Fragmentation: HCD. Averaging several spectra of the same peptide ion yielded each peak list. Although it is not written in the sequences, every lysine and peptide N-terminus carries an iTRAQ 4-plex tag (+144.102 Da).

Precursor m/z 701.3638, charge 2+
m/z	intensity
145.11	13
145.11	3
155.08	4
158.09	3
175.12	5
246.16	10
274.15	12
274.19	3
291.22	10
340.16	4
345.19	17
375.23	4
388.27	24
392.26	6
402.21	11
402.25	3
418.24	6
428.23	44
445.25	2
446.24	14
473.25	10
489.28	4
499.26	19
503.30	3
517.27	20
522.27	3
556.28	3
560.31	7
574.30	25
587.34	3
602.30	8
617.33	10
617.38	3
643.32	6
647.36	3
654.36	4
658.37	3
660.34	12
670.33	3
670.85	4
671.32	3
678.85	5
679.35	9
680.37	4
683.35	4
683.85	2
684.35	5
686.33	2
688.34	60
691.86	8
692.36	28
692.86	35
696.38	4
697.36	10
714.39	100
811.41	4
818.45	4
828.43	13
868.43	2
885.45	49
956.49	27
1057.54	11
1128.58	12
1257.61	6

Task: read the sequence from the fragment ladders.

The precursor at m/z 701.3638 with charge 2+ has a neutral mass of 1400.713 Da.

y fragments, read from the C-terminus, starting with one water and one proton (19.018):
y1 175.12: +156.10 = R
y2 274.19: +99.07 = V
y3 375.23: +101.04 = T
y4 503.30: +128.07 = Q
y5 560.31: +57.01 = G
y6 617.33: +57.02 = G
y7 714.39: +97.06 = P
y8 828.43: +114.04 = N
y9 885.45: +57.02 = G
y10 956.49: +71.04 = A
y11 1057.54: +101.05 = T
Step from the final y ion to the whole peptide (MH+): 344.18 = a mass that would fit A + E, or C + P, after taking off the terminal +144.10

From the N-terminus, the b series, with one proton (1.007) as its origin:
b1 274.15: +273.14 = E with the terminal +144.10
b2 345.19: +71.04 = A
b3 446.24: +101.05 = T
b4 517.27: +71.03 = A
b5 574.30: +57.03 = G
b6 688.34: +114.04 = N

The matched peptide is EATAGNPGGQTVR, calculated mass 1400.713 Da.

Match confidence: very high
Assignments:
  175.12 y1
  274.19 y2
  375.23 y3
  503.30 y4
  560.31 y5
  617.33 y6
  714.39 y7
  828.43 y8
  885.45 y9
  956.49 y10
  1057.54 y11
  274.15 b1
  345.19 b2
  446.24 b3
  517.27 b4
  574.30 b5
  688.34 b6
  158.09 y1-17
  696.38 y7-18
  697.36 y7-17
  811.41 y8-17
  868.43 y9-17
  428.23 b3-18
  499.26 b4-18
  556.28 b5-18
  670.33 b6-18
  246.16 a1
  418.24 a3
  489.28 a4
  660.34 a6
  692.36 precursor-18^2
  692.86 precursor-17^2
  155.08 int(PG)
  340.16 int(AGNP)
  145.11 cleaved tag